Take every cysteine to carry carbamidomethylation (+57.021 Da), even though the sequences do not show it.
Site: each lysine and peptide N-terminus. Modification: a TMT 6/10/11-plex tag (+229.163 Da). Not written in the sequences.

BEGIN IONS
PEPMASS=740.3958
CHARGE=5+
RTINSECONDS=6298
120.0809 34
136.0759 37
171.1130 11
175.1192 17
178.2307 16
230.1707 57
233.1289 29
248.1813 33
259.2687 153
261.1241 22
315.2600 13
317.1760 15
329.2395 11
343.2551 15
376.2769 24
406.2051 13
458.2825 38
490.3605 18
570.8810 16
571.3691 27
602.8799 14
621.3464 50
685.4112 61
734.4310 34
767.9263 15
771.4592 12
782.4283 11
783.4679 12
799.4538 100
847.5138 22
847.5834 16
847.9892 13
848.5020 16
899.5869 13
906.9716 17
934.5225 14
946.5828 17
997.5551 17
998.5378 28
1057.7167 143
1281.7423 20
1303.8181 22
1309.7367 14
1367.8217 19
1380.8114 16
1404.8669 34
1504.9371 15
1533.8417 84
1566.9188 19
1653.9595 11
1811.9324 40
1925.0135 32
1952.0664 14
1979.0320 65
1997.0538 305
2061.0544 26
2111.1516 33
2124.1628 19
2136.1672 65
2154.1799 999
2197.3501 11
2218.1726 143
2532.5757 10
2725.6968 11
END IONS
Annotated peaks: y5 = 1057.7167 | b5 = 799.4538 | b4 = 685.4112 | cleaved tag = 230.1707 | b2 = 458.2825 | imm(Y) = 136.0759 | imm(F) = 120.0809 | y8-64 = 1404.8669 | b3 = 571.3691 | y1 = 376.2769 | y7-64 = 1303.8181 | y7 = 1367.8217 | b7 = 997.5551 | y6-64^2+ = 570.8810 | y3 = 847.5834 | y6^2+ = 602.8799 | a5 = 771.4592 | b5-17 = 782.4283 | b1 = 329.2395
Rank 1: VELNNPTPYFTELTAFYTYM[+15.9949]PINKK
Est. probability: 90%
Could also be: -
Modifications: oxidation on M20 | Calculated mass: 3696.9722 Da | Matched intensity: 21% | Bonds covered: 11 of 24 | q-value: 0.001

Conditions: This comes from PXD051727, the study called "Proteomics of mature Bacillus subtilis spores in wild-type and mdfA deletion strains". The sample material stems from Bacillus subtilis PY79. The sample: strain: PY79; material: mature spores; extract: high pH reversed-phase peptide fraction; fraction: 7. Digestion enzyme: trypsin. Instrument = Orbitrap Fusion.